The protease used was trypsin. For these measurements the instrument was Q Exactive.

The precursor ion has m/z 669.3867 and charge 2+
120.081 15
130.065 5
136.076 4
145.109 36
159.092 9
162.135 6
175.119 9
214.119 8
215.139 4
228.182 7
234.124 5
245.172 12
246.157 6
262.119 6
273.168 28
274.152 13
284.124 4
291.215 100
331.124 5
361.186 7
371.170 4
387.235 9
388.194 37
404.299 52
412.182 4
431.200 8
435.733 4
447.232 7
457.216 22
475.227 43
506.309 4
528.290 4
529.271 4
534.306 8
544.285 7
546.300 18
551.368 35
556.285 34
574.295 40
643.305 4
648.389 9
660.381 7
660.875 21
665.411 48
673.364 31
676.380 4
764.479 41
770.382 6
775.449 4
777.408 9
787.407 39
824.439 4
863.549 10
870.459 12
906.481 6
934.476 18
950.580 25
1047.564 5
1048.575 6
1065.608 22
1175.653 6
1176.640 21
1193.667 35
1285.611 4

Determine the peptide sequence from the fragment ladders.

Precursor m/z 669.3867 at 2+ works out to 1336.759 Da neutral mass.

In the y series, reading runs from the C-terminus and begins at water plus a proton (19.018):
y1 291.215: +272.197 = K(+144.10)
y2 404.299: +113.084 = L/I
y3 551.368: +147.069 = F
y4 665.411: +114.043 = N
y5 764.479: +99.068 = V
y6 863.549: +99.070 = V
y7 950.580: +87.031 = S
y8 1065.608: +115.028 = D
What is left from the last y ion to MH+: 272.16 = Q with the terminal +144.10

With a proton (1.007) as the starting point, the b ladder from the N-terminus reads:
b1 273.168: +272.161 = Q with the terminal +144.10
b2 388.194: +115.026 = D
b3 475.227: +87.033 = S
b4 574.295: +99.068 = V
b5 673.364: +99.069 = V
b6 787.407: +114.043 = N
b7 934.476: +147.069 = F
b8 1047.564: +113.088 = L/I
Taking water and the last b ion from MH+ leaves 272.19 = K(+144.10)

Peptide matched to the spectrum: (+144.10)-QDSVVNFLK(+144.10), computed mass 1336.759 Da. The ladders do not distinguish L from I.

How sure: very strong
Identified fragments:
| m/z | ion |
|---|---|
| 120.081 | immonium F |
| 145.109 | tag ion |
| 214.119 | VN internal |
| 234.124 | NF-CO internal |
| 245.172 | a1+ |
| 262.119 | NF internal |
| 273.168 | b1+ |
| 291.215 | y1+ |
| 361.186 | VNF internal |
| 371.170 | b2-NH3+ |
| 388.194 | b2+ |
| 404.299 | y2+ |
| 447.232 | a3+ |
| 457.216 | b3-H2O+ |
| 475.227 | b3+ |
| 546.300 | a4+ |
| 551.368 | y3+ |
| 556.285 | b4-H2O+ |
| 574.295 | b4+ |
| 648.389 | y4-NH3+ |
| 660.381 | precursor-H2O++ |
| 660.875 | precursor-NH3++ |
| 665.411 | y4+ |
| 673.364 | b5+ |
| 764.479 | y5+ |
| 770.382 | b6-NH3+ |
| 787.407 | b6+ |
| 863.549 | y6+ |
| 906.481 | a7+ |
| 934.476 | b7+ |
| 950.580 | y7+ |
| 1047.564 | b8+ |
| 1048.575 | y8-NH3+ |
| 1065.608 | y8+ |